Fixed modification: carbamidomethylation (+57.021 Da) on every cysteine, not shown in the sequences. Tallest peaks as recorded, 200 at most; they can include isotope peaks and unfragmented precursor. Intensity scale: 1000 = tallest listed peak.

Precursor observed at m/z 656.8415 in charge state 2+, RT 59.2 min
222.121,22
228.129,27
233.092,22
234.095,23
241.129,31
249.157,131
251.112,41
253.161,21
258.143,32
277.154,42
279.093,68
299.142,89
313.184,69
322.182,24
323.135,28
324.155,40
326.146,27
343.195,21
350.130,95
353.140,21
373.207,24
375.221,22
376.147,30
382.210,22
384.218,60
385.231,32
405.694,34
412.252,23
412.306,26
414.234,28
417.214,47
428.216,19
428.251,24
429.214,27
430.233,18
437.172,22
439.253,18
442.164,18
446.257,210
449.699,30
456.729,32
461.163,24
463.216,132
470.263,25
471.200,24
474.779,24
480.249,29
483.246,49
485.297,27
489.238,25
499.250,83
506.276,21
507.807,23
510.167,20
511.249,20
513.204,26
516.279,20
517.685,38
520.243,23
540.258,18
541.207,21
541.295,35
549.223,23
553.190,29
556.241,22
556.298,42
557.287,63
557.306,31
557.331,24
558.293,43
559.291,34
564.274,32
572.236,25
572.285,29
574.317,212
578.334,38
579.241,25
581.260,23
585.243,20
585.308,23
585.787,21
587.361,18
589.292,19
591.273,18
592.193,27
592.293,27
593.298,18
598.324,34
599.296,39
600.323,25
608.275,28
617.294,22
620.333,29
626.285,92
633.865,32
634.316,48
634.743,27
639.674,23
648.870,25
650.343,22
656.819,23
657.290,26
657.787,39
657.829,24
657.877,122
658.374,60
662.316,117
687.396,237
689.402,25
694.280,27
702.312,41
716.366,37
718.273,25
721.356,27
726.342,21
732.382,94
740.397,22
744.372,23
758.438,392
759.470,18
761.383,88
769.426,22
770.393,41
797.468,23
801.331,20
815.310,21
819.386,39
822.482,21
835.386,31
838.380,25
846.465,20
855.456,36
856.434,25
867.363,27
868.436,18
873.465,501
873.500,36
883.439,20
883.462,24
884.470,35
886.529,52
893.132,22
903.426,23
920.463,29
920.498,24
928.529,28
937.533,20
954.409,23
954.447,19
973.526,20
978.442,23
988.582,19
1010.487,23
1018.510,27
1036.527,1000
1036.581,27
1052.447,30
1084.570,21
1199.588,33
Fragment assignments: 375.22 y3+ | 446.26 y4+ | 574.32 y5+ | 687.40 y6+ | 758.44 y7+ | 873.47 y8+ | 1036.53 y9+ | 1199.59 y10+ | 277.15 b2+ | 626.29 b5+ | 258.14 y2-H2O+ | 428.25 y4-H2O+ | 557.29 y5-NH3+ | 855.46 y8-H2O+ | 856.43 y8-NH3+ | 1018.51 y9-H2O+ | 608.28 b5-H2O+ | 721.36 b6-H2O+ | 249.16 a2+ | 313.18 ALQ internal | 350.13 YDA internal | 412.25 LQAV internal | 428.22 DALQ internal | 463.22 YDAL internal | 558.29 y5-NH3+ isotope
Best candidate: LYYDALQAVEK
Chance of being right: 99%
Modifications: none; Formula: C61H93N13O19; Monoisotopic mass: 1311.6711 Da; Backbone bonds with an ion: 8 of 10; Precursor neutral mass: 1311.668 Da; Order not fixed by the main ion series: V9-K11

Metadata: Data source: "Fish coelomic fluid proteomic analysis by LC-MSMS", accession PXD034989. Proteolytic enzyme: trypsin. Which instrument? timsTOF Pro.